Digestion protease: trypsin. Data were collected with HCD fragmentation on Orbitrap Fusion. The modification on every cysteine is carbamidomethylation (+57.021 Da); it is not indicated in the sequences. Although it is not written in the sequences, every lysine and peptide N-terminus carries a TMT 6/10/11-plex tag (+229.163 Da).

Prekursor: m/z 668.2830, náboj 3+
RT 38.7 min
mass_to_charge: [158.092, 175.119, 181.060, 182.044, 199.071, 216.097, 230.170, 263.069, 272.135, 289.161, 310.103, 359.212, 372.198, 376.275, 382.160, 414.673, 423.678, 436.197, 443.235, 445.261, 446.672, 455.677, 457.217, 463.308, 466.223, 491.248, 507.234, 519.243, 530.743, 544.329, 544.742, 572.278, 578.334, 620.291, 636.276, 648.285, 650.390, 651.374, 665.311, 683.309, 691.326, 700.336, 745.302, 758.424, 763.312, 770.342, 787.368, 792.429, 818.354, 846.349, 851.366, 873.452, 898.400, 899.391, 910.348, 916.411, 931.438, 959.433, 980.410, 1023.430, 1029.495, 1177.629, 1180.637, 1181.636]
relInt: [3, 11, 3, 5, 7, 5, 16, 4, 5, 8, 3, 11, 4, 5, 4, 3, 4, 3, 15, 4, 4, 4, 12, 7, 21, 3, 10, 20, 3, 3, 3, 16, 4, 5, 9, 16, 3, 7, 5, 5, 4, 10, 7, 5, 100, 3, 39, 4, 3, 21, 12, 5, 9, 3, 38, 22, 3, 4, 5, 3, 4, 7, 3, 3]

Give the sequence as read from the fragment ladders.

Neutral mass 2001.827 Da (precursor m/z 668.2830, 3+).

Stepping through the y ions from the C-terminus, beginning from water plus a proton (19.018):
y1 175.119: +156.101 = R
y2 289.161: +114.042 = N
y3 436.197: +147.036 = M(+15.99)
y4 507.234: +71.037 = A
y5 636.276: +129.042 = E
y7 851.366: +215.090 = possibly N + T, or Q + S
y8 980.410: +129.044 = E
The last y ion falls 1022.42 short of MH+, which corresponds to an unresolved gap

b ladder as read from the N-terminus, with a proton (1.007) as the base:
b1 359.212: +358.205 = E with the terminal +229.16
b2 519.243: +160.031 = C(+57.02)
b3 648.285: +129.042 = E
b4 763.312: +115.027 = D
b5 910.348: +147.036 = M(+15.99)
b6 1023.430: +113.082 = L/I

Together the steps give ECEDM[Oxidation]LE[gap 215.090]EAM[Oxidation]NR, with each open stretch written as its mass. Any L could be I.

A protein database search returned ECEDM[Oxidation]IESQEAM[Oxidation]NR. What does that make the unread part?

215.090: SQ, 215.091 by calculation
Its calculated mass is 2001.828 Da, and the precursor gives 2001.827.

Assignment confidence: firm
Fragment annotation: y1 (175.12), y2 (289.16), y3 (436.20), y4 (507.23), y5 (636.28), y7 (851.37), y8 (980.41), b1 (359.21), b2 (519.24), b3 (648.29), b4 (763.31), b5 (910.35), b6 (1023.43), y1-NH3 (158.09), y2-NH3 (272.14), y3-CH4SO (372.20), y4-CH4SO (443.24), y5-CH4SO (572.28), y6-CH4SO (700.34), y7-CH4SO (787.37), y8-CH4SO (916.41), y9-CH4SO (1029.50), b4-H2O (745.30), b5-CH4SO (846.35), b6-CH4SO (959.43), a2 (491.25), a3 (620.29), int. SQ (216.10), int. DM[Oxidation] (263.07), cleaved tag (230.17)